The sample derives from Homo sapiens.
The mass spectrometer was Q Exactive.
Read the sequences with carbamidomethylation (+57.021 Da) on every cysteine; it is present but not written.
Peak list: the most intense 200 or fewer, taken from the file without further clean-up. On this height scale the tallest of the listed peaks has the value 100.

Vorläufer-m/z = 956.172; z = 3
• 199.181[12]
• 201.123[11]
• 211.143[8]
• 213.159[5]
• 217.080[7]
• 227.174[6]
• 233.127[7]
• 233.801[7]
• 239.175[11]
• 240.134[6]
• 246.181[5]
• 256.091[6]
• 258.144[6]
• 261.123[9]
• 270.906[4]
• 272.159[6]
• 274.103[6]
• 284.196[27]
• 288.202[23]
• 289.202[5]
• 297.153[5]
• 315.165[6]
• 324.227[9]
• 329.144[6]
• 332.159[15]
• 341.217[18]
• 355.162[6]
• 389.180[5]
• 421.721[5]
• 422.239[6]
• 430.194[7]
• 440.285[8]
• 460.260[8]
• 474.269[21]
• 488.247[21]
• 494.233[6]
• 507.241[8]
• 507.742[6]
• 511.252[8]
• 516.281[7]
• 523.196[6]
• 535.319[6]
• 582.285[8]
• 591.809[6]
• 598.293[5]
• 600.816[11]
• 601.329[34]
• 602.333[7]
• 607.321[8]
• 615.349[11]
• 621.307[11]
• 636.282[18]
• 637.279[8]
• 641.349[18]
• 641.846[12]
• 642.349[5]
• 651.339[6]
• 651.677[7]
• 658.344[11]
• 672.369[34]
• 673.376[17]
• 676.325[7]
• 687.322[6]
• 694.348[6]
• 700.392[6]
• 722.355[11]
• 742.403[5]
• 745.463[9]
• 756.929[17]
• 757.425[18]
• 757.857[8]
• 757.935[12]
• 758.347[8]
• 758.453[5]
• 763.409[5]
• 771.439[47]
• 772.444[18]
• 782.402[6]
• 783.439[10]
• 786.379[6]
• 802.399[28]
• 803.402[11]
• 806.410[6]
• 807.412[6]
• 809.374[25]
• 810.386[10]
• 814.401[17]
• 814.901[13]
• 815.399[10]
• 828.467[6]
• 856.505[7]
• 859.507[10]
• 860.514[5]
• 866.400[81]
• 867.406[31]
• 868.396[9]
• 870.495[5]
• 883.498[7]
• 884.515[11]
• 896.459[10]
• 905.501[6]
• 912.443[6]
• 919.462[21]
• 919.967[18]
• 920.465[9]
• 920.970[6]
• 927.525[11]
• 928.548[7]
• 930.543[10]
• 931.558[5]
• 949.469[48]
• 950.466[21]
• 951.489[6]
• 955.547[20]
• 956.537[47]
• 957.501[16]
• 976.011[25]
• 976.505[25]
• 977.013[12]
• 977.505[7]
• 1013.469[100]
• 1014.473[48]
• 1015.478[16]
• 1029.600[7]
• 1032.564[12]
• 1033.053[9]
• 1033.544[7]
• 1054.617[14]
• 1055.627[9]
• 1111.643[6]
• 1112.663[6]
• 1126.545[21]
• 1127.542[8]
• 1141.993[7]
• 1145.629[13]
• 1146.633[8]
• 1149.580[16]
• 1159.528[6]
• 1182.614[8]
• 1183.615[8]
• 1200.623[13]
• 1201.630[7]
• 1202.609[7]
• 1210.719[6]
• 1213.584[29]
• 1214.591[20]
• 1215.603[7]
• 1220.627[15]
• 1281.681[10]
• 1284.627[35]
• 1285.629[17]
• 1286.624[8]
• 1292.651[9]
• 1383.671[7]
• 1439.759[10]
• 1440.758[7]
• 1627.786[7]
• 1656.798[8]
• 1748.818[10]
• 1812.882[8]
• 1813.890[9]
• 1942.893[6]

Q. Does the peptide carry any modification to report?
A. Affirmative: oxidation on M25.

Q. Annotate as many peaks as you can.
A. y2 +IR at 288.202, y4 +GE at 474.269, y5 +M[+15.9949] at 621.307, y6 +T at 722.355, y7 +S at 809.374, y8 +G at 866.400, y9 +F at 1013.469, y9 2+ at 507.241, y10 +I at 1126.545, y11 +S at 1213.584, y12 +A at 1284.627, y13 +V at 1383.671, y16 +GDT at 1656.798, y18 +GV at 1812.882, b3 +ALV at 284.196, b6 +PYA at 615.349, b7 +G at 672.369, b8 +V at 771.439, b9 +L at 884.515, b11 +AV at 1054.617, b12 +G at 1111.643, b13 +V at 1210.719, y6-CH4SO at 658.344, y8-CH4SO at 802.399, y9-CH4SO at 949.469, y11-CH4SO at 1149.580, y11-H2O 2+ at 598.293, y12-CH4SO at 1220.627, internal VAS-H2O at 240.134, internal GDT-H2O at 256.091, internal VAS at 258.144, internal TVA at 272.159, internal GDT at 274.103, internal GVGD at 329.144, internal PYA at 332.159, internal AGVL at 341.217, internal PYAG at 389.180, internal PYAGV at 488.247, internal PYAGVL at 601.329, y2 isotope at 289.202, y9 2+ isotope at 507.742, internal PYAGVL isotope at 602.333, b7 isotope at 673.376, b8 isotope at 772.444, y8-CH4SO isotope at 803.402, y7 isotope at 810.386, y8 isotope at 867.406, y8 2nd isotope at 868.396, y9-CH4SO isotope at 950.466, y9 isotope at 1014.473, y9 2nd isotope at 1015.478, b11 isotope at 1055.627, b12 isotope at 1112.663, y10 isotope at 1127.542, y11 isotope at 1214.591, y11 2nd isotope at 1215.603, y12 isotope at 1285.629, y12 2nd isotope at 1286.624, y18 isotope at 1813.890

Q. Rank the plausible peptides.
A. ALVPYAGVLAVGVGDTVASIFGSTM[+15.9949]GEIR
Confidence: high

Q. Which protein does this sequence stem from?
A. Dolichol kinase (DOLK, Q9UPQ8), residues 437 to 465.

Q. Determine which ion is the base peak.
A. The peak at m/z 1013.469 comes from y9, that is, the last 9 residues (FGSTMGEIR), charge 1+.

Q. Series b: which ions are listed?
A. b3, b6, b7, b8, b9, b11, b12 and b13.